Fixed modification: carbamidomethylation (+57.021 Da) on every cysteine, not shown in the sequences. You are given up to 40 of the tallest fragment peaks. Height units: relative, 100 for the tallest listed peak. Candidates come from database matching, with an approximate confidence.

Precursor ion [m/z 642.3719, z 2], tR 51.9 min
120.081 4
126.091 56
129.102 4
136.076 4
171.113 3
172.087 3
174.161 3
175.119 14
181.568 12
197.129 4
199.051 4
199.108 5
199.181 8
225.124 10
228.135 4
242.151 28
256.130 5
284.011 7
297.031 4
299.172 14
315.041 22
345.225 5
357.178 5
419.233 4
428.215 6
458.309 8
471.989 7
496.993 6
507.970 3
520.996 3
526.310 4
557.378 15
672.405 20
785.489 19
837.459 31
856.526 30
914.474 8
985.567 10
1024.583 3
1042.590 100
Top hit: AK[Acetyl]GEALDVLK[Acetyl]R (fairly confident, 90%)
Molecular formula: C56H98N16O18
Theoretical neutral mass: 1282.7245 Da
Error: +3.7 ppm
Backbone bonds with an ion: 9 of 10
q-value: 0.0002
Neutral mass: 1282.729 Da
Ion assignments: 1042.590 = y9, 126.091 = imm. K(ac)-NH3, 856.526 = y7, 242.151 = b2, 672.405 = y5, 785.489 = y6, 557.378 = y4, 299.172 = b3, 175.119 = y1, 985.567 = y8, 225.124 = b2-NH3, 458.309 = y3, 428.215 = b4, 357.178 = int. K[Acetyl]GE, 345.225 = y2, 228.135 = int. K[Acetyl]G, 1024.583 = y9-H2O

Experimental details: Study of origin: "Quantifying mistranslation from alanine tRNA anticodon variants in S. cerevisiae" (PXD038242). The sample was sourced from Saccharomyces cerevisiae. Experimental condition: material: cells; medium: medium lacking leucine and uracil. The proteins had been digested by trypsin. Instrument = Orbitrap Eclipse; fragmentation = HCD.